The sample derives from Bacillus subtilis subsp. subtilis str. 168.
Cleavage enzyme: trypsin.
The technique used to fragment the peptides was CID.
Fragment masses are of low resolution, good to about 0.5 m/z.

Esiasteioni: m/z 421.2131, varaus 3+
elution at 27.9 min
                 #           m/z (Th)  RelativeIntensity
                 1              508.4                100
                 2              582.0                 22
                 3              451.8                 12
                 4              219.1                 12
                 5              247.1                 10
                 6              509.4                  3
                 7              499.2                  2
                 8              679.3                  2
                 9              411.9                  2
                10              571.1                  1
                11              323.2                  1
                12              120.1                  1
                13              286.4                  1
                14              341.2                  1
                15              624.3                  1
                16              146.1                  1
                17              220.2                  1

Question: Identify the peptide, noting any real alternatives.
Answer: VFISEDMVGHK (99%)

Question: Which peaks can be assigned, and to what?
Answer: 451.8: y8 2+, 508.4: y9 2+, 582.0: y10 2+, 247.1: b2, 219.1: a2

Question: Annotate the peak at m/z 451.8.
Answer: You are looking at y8 2+ at m/z 451.8, which corresponds to the last 8 residues (SEDMVGHK), charge 2+.

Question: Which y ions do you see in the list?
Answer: y8, y9 and y10.

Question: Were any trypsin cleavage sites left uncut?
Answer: Missed sites: 0.

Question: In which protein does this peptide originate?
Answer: Small ribosomal subunit protein uS19 (rpsS, P21476), residues 60 to 70.